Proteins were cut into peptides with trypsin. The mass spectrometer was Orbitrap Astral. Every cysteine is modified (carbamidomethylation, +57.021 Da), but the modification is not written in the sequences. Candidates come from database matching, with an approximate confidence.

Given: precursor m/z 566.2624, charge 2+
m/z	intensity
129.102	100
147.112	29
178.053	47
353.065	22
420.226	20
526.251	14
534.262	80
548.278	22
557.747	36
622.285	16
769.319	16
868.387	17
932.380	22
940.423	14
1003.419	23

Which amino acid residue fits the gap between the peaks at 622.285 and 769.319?
The distance between the peaks is 147.034, which fits the residue mass of methionine (M) with oxidation, 147.035.

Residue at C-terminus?
The residue is lysine (K).

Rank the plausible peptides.
KAYM[Oxidation]SDCLK (secure, 99%)

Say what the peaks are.
- 147.112: y1
- 420.226: y3
- 622.285: y5
- 769.319: y6
- 932.380: y7
- 1003.419: y8
- 129.102: y1-H2O
- 868.387: y7-CH4SO
- 534.262: precursor-CH4SO 2+
- 557.747: precursor-NH3 2+